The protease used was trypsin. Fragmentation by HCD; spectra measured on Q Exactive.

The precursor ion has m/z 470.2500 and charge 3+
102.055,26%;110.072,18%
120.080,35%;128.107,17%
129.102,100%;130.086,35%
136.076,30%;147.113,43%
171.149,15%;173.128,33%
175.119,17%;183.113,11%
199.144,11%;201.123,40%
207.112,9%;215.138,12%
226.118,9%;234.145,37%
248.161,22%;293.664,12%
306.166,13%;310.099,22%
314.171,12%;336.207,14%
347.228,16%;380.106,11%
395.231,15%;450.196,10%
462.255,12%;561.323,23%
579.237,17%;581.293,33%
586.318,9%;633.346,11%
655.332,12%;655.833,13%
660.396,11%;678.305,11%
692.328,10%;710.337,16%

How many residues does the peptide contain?
A total of 12 residues.

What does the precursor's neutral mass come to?
1407.728 Da, which is the difference m/z − 1.00728 multiplied by 3.

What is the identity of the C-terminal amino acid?
Lysine, i.e. K.

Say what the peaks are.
{"147.113": "y1", "248.161": "y2", "395.231": "y3", "581.293": "y5", "710.337": "y6", "655.332": "y11++", "586.318": "b5", "293.664": "b5++", "129.102": "y1-H2O", "130.086": "y1-NH3", "692.328": "y6-H2O", "102.055": "imm(E)", "120.080": "imm(F)", "655.833": "y11++ isotope"}

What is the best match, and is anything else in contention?
VKKDDLEGEFTK, probability 99%

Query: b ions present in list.
b5.